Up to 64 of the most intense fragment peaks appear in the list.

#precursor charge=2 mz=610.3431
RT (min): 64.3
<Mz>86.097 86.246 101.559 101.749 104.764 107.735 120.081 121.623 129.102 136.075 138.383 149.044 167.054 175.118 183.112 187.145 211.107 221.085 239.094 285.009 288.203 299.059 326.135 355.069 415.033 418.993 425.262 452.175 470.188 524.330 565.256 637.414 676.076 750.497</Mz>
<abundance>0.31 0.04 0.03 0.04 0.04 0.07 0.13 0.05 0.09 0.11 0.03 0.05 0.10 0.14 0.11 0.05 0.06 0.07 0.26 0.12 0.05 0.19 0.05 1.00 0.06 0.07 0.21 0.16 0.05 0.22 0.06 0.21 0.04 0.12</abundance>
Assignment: (pyro)-QVDGSLLVHIR (near certain, 99%)
Mods: cyclisation to pyroglutamate on the N-terminus
Formula: C54H90N16O16
Precursor error: -0.3 ppm
Intensity explained: 40%
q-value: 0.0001
Residues the ladder does not order: Q1-V2, G4-S5
Fragment ions: 175.118 -> y1+ +R; 288.203 -> y2+ +I; 425.262 -> y3+ +H; 524.330 -> y4+ +V; 637.414 -> y5+ +L; 750.497 -> y6+ +L; 211.107 -> b2+ +(pyro)-QV; 326.135 -> b3+ +D; 470.188 -> b5+ +GS; 452.175 -> b5-H2O+; 565.256 -> b6-H2O+; 183.112 -> a2+; 86.097 -> imm(L/I)

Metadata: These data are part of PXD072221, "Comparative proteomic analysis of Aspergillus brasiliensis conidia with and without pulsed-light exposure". Sample from Aspergillus brasiliensis CBS 101740. Recorded for this sample: strain: CBS 101740; material: conidia; treatment: pulsed light; dose: 1.24 J/cm2. The peptides come from proteins digested with trypsin. Recorded on Q Exactive HF.